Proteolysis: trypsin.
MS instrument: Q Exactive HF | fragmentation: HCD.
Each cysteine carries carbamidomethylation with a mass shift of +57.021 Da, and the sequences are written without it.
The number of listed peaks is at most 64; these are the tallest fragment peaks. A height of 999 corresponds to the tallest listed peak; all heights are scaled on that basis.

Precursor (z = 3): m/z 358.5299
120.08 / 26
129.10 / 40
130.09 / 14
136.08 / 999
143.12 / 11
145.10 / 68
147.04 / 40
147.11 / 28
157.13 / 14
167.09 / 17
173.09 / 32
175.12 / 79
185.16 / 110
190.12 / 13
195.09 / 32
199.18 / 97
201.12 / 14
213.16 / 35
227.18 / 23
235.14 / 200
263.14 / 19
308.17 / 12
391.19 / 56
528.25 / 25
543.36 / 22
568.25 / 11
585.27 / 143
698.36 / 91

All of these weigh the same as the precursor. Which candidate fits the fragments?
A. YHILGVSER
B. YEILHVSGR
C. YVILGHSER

Answer: C (YVILGHSER).

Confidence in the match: 99%
Fragment assignments:
136.08: imm. Y
167.09: internal GH-CO
175.12: y(1)
185.16: internal VI-CO
195.09: internal GH
199.18: internal IL-CO
213.16: internal VI
227.18: internal IL
235.14: a(2)
263.14: b(2)
308.17: internal LGH
391.19: y(3)
528.25: y(4)
568.25: y(5)-NH3
585.27: y(5)
698.36: y(6)